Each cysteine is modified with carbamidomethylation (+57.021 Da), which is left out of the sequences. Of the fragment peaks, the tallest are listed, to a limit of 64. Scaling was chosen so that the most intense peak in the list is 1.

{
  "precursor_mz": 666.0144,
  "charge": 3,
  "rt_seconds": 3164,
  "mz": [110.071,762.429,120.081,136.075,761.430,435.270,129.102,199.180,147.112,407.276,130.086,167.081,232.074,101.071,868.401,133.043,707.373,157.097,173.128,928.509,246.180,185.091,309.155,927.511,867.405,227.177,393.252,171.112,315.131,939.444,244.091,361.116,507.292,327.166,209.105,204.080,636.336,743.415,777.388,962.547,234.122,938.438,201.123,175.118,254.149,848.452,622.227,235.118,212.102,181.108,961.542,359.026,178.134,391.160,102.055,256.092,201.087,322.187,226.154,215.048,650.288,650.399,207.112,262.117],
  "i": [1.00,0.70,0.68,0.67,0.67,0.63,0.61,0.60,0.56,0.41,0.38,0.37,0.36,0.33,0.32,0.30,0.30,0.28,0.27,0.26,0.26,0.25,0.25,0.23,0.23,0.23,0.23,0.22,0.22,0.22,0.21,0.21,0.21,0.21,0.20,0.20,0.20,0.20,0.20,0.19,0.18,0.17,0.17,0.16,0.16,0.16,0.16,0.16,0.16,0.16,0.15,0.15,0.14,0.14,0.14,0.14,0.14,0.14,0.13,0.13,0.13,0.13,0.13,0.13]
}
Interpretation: LLAHPTQPSLACAENFVK
Reliability: very strong, 99%
Could also be: nothing close
Modifications: only the fixed ones
Formula: C89H142N24O26S
Theoretical neutral mass: 1995.0248 Da
Precursor mass error: -1.7 ppm
Matched intensity: 58%
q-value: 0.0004
Observed mass: 1995.021 Da
Stretches of unproven order: A3-H4, P5-Q7, P8-L10
Matched peaks: immonium Q at 101.071, immonium E at 102.055, immonium H at 110.071, immonium F at 120.081, y1-H2O at 129.102, y1-NH3 at 130.086, immonium C(cam) at 133.043, y1 at 147.112, a2 at 199.180, b2 at 227.177, y2 at 246.180, y4 2+ at 254.149, internal PTQ-H2O at 309.155, internal AEN at 315.131, internal LAH at 322.187, internal PTQ at 327.166, internal CAE at 361.116, internal ENF at 391.160, y3 at 393.252, a4 at 407.276, b4 at 435.270, y4 at 507.292, y5 at 636.336, y6 at 707.373, b7-H2O at 743.415, b7 at 761.430, y7 at 867.405, b9-H2O at 927.511, b9-H2O 13C at 928.509, y8 at 938.438

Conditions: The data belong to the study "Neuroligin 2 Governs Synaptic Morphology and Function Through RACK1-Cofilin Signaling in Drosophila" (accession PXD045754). Species sampled: Drosophila melanogaster. The sample: extract: affinity pull-down. Enzyme: trypsin. Acquired on Q Exactive with HCD.